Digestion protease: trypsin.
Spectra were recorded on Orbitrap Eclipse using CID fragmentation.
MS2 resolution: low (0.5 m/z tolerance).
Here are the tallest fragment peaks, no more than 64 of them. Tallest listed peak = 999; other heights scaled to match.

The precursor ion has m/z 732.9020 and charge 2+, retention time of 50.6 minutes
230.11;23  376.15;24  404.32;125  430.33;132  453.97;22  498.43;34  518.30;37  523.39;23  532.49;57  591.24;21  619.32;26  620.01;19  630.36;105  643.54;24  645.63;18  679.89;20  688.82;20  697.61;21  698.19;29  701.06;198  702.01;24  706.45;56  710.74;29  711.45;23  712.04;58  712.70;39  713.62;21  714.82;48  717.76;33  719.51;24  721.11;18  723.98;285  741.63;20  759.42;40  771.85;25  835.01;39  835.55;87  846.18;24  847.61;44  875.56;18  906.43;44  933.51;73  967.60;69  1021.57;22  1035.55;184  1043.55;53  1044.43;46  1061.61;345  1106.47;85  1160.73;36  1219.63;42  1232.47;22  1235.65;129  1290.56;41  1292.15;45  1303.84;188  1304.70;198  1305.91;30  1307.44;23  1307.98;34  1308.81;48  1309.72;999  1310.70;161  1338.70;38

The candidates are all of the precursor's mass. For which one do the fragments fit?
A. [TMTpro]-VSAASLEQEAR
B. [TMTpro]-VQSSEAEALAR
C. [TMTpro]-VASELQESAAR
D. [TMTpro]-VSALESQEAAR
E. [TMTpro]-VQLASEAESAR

B

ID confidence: secure, 99%
Assigned peaks:
  1061.61 y10
  723.98 precursor-H2O^2
  1035.55 b7
  430.33 y4
  404.32 b1
  630.36 y6
  835.55 b5
  1106.47 b8
  933.51 y9
  532.49 b2
  706.45 b4
  1043.55 y10-H2O
  906.43 b6
  1219.63 b9
  759.42 y7
  619.32 b3